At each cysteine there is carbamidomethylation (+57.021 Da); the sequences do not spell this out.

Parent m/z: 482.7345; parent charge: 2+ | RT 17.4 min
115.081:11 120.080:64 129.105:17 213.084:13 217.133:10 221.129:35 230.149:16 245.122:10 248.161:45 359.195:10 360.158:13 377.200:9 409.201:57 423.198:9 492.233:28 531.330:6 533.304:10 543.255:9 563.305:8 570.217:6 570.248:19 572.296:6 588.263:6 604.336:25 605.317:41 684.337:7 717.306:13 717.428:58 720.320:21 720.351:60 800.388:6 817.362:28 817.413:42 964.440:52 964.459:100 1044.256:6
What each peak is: y2 +TK 248.16, y3 +E 377.20, y4 +N(deam) 492.23, y5 +L 605.32, y6 +D 720.35, y7 +P 817.41, y7++ 409.20, b2 +FP 245.12, b3 +D 360.16, b5 +LN(deam) 588.26, b6 +E 717.31, y1-H2O 129.11, y2-H2O 230.15, y3-H2O 359.20, y7-NH3 800.39, b5-H2O 570.25, a2 217.13, precursor 964.46, int. PD 213.08, imm F 120.08
Sequence: FPDLN(deam)ETK (confidence 99%)
Elemental formula: C43H65N9O16; Calculated monoisotopic mass: 963.4549 Da; Mass error: -0.5 ppm; Cleavages seen: 6 of 7; Observed mass: 963.454 Da; Residues whose order the peaks leave open: T7-K8

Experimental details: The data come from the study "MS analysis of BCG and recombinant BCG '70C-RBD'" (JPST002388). Recorded for this sample: organism: Mycobacterium bovis BCG; medium: Sauton medium; extract: SDS-PAGE gel band, in-gel trypsin digest. Proteins were subjected to digestion with trypsin. Note that the instrument was TripleTOF 5600.